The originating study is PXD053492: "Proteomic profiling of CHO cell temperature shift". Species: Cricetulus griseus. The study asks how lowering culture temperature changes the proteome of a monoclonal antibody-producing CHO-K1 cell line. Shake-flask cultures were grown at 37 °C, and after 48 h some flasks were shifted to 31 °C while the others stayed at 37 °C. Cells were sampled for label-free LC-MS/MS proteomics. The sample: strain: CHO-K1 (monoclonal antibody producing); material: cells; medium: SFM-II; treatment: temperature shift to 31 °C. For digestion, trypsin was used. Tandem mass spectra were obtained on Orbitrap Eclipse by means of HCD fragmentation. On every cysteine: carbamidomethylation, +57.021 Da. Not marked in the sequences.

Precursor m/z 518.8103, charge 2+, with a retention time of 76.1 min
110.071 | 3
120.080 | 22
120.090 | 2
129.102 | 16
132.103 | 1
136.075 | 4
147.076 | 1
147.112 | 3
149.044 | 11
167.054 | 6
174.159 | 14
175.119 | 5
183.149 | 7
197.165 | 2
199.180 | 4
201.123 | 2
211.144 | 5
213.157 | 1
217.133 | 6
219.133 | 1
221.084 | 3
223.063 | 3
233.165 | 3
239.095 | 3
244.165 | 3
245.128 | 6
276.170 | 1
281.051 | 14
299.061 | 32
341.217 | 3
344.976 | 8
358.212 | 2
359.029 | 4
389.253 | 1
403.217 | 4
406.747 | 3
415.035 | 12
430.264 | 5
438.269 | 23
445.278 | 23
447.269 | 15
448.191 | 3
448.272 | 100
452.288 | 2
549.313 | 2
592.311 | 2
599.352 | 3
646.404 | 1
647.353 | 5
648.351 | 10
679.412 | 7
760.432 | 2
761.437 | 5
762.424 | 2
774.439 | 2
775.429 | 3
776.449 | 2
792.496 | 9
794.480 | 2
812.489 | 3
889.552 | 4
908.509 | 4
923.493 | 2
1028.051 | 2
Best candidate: FPLLQPPPK (prob. 99%)
Modified residues: none | Formula: C52H81N11O11 | Monoisotopic mass: 1035.6117 Da | Error: -5.5 ppm | Explained intensity: 28% | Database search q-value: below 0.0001 | Measured neutral mass: 1035.606 Da
Ions assigned:
y1 147.112
y2 244.165
y3 341.217
y4 438.269
y6 679.412
y7 792.496
y8 889.552
y8 2+ 445.278
b2 245.128
b3 358.212
b5 599.352
y1-H2O 129.102
a2 217.133
internal PLLQ 452.288
immonium F 120.080